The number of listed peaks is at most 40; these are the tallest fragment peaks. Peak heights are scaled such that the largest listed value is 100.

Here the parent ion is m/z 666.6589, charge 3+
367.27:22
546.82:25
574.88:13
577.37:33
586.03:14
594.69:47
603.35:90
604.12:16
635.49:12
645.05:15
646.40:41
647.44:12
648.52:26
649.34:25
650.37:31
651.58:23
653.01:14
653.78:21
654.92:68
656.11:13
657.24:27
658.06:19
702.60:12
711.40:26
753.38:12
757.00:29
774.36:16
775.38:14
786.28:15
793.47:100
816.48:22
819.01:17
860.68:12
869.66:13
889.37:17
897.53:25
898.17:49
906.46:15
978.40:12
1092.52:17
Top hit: M(ox)LTAGSSWQNLESPLYGK
Confidence: 0.90
Other contenders: -
Mods: oxidation on M1 | Backbone bonds with an ion: 9 of 17 | Order not shown by the fragments: M1-L2, A4-W8, E12-S13, P14-L15, G17-K18
What each peak is:
367.27:22 "y(3)"
546.82:25 "b(10)(2+)"
574.88:13 "y(10)(2+)"
577.37:33 "y(5)"
586.03:14 "n/a"
594.69:47 "n/a"
603.35:90 "b(11)(2+)"
604.12:16 "n/a"
635.49:12 "n/a"
645.05:15 "n/a"
646.40:41 "y(6)-H2O or b(7)-H2O"
647.44:12 "n/a"
648.52:26 "n/a"
649.34:25 "n/a"
650.37:31 "n/a"
651.58:23 "n/a"
653.01:14 "n/a"
653.78:21 "n/a"
654.92:68 "n/a"
656.11:13 "n/a"
657.24:27 "n/a"
658.06:19 "n/a"
702.60:12 "b(13)-H2O(2+) or y(12)-H2O(2+)"
711.40:26 "y(12)(2+) or b(13)(2+)"
753.38:12 "n/a"
757.00:29 "n/a"
774.36:16 "n/a"
775.38:14 "n/a"
786.28:15 "n/a"
793.47:100 "y(7)"
816.48:22 "b(15)(2+)"
819.01:17 "y(15)(2+)"
860.68:12 "n/a"
869.66:13 "y(16)(2+)"
889.37:17 "n/a"
897.53:25 "n/a"
898.17:49 "b(16)(2+)"
906.46:15 "y(8)"
978.40:12 "b(9)"
1092.52:17 "b(10)"

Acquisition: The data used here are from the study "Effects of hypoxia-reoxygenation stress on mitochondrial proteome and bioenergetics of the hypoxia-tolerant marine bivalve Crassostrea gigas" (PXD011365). The sample was obtained from Magallana gigas. Conditions of this sample: material: gill mitochondria. Proteins were cut into peptides with trypsin. The spectra were recorded with CID fragmentation. MS2 resolution: low (0.5 m/z tolerance).